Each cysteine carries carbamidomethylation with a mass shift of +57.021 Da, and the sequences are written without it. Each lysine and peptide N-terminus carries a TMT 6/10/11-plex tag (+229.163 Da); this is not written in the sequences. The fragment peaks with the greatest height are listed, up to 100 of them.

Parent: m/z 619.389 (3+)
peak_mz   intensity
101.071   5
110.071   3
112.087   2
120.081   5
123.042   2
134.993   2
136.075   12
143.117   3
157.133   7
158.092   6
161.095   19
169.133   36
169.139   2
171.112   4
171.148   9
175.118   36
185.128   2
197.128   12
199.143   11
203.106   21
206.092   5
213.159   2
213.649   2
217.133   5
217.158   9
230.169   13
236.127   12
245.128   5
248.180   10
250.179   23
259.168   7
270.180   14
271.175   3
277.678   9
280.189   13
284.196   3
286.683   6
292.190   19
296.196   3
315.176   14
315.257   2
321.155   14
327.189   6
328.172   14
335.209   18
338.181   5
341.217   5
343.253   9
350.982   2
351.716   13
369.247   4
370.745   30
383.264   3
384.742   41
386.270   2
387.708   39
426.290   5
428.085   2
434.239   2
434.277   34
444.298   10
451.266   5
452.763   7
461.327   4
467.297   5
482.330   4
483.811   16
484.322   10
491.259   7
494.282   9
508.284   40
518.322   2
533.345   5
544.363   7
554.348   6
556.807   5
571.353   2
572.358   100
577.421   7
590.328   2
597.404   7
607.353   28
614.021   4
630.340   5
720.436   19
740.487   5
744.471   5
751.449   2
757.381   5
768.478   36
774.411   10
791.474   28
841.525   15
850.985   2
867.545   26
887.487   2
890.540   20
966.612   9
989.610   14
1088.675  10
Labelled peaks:
| m/z | ion |
|---|---|
| 101.07 | imm(Q) |
| 112.09 | imm(R-NH3) |
| 136.08 | imm(Y) |
| 143.12 | int(VA-CO) |
| 157.13 | int(AI-CO) |
| 158.09 | y1-NH3 |
| 169.13 | int(PV-CO) |
| 171.11 | int(VA) |
| 171.15 | int(VV-CO) |
| 175.12 | y1 |
| 185.13 | int(AI) |
| 197.13 | int(PV) |
| 199.14 | int(VV) |
| 213.16 | int(IV) |
| 230.17 | intact tag |
| 270.18 | int(VVA) |
| 284.20 | int(VAI) |
| 296.20 | int(PVV) |
| 315.26 | a1 |
| 321.16 | y2-NH3 |
| 338.18 | y2 |
| 341.22 | int(AIVG) |
| 343.25 | b1 |
| 369.25 | int(VVVA) |
| 383.26 | int(VVAI) |
| 426.29 | b2-H2O |
| 434.24 | y3-NH3 |
| 444.30 | b2 |
| 451.27 | y3 |
| 491.26 | y4-NH3 |
| 508.28 | y4 |
| 544.36 | a3 |
| 554.35 | b3-H2O |
| 572.36 | b3 |
| 590.33 | y5-NH3 |
| 607.35 | y5 |
| 720.44 | y6 |
| 740.49 | a5 |
| 751.45 | b5-NH3 |
| 768.48 | b5 |
| 791.47 | y7 |
| 867.55 | b6 |
| 890.54 | y8 |
| 966.61 | b7 |
| 989.61 | y9 |
| 1088.68 | y10 |
Proposed peptides:
- ITQPVVVVAIVGLYR (prob. 0.99)
Mods: only the fixed ones | Chemical formula: C85[13C]4H151N20[15N]O21 | Intensity explained: 53% | Cleavages seen: 13 of 14 | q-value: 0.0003

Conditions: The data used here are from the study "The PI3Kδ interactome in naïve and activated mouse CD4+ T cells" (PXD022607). Species of origin: Mus musculus. Sample conditions: material: CD4+ T cell blasts; extract: streptavidin affinity purification; mixed: p110δ-AviTag vs control pull-down, unstimulated vs TCR-stimulated. The proteins were cleaved with trypsin. Tandem mass spectra were obtained on Q Exactive Plus by means of HCD fragmentation.